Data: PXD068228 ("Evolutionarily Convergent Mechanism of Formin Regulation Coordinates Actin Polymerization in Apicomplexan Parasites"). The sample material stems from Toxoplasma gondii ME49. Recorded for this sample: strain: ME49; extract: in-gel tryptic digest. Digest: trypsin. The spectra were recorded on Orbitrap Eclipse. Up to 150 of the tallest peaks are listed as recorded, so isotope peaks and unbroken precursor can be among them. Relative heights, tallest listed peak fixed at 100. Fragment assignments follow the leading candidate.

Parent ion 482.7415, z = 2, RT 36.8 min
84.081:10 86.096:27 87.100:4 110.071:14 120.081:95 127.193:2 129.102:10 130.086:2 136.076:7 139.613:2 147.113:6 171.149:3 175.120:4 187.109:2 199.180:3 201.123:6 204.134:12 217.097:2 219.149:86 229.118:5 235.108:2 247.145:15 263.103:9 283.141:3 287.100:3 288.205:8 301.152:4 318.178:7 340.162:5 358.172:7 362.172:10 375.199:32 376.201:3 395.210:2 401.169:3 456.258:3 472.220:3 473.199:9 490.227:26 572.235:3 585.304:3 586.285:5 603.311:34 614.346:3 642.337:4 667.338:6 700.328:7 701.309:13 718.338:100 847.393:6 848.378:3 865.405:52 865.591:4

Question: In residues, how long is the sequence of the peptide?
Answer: Length: 9 residues.

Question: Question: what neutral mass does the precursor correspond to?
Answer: 963.468 Da, which is the difference m/z − 1.00728 multiplied by 2.

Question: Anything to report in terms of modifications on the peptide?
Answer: No, there is none to report.

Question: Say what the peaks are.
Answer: 84.08 (immonium K-NH3) | 86.10 (immonium L/I) | 87.10 (immonium L/I isotope) | 120.08 (immonium F) | 129.10 (y1-H2O) | 130.09 (y1-NH3) | 147.11 (y1) | 187.11 (y2-NH3) | 201.12 (internal DL-CO) | 204.13 (y2) | 219.15 (a2) | 229.12 (internal DL) | 235.11 (internal FD-CO) | 247.15 (b2) | 263.10 (internal FD) | 287.10 (internal DGN) | 301.15 (y3-NH3) | 318.18 (y3) | 358.17 (y4-NH3) | 362.17 (b3) | 375.20 (y4) | 376.20 (y4 isotope) | 401.17 (internal DLDG) | 472.22 (y5-H2O) | 473.20 (y5-NH3) | 490.23 (y5) | 585.30 (y6-H2O) | 586.29 (y6-NH3) | 603.31 (y6) | 700.33 (y7-H2O) | 701.31 (y7-NH3) | 718.34 (y7) | 847.39 (y8-H2O) | 848.38 (y8-NH3) | 865.41 (y8)

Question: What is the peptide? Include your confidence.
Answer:
#1 VFDLDGNGK, 99%